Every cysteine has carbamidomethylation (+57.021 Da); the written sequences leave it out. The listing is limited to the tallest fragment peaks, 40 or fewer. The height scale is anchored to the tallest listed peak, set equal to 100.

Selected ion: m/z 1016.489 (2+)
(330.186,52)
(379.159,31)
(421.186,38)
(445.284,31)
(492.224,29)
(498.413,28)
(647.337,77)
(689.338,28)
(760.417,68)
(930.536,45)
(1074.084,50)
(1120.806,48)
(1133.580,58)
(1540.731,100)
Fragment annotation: {"b3+": 421.186, "y4+": 445.284, "b4+": 492.224, "y6+": 647.337, "y7+": 760.417, "y9+": 930.536, "y14+": 1540.731}
Likeliest peptide: ICFATCFDSGILSDLQGK (prob. 90%)
Cleavages seen: 6 of 17 | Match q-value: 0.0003 | Observed mass: 2030.963 Da

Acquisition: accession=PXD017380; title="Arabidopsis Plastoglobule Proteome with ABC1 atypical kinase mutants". In terms of species, the sample is from Arabidopsis thaliana. The study asks how loss of ABC1 atypical kinases changes the protein composition of chloroplast plastoglobules and thylakoids in Arabidopsis. Wild type and null mutants abc1k1, abc1k3 and abc1k6 were grown on soil, and plastoglobule and thylakoid proteins were separated on two gels (biological replicates). Each lane was cut into gel slices and analysed by label-free LC-MS/MS. The sample: strain: Col-0; time: 2.5 weeks growth; medium: soil, 16 hour photoperiod. The peptides come from proteins digested with trypsin. Tandem mass spectra were obtained on Q Exactive.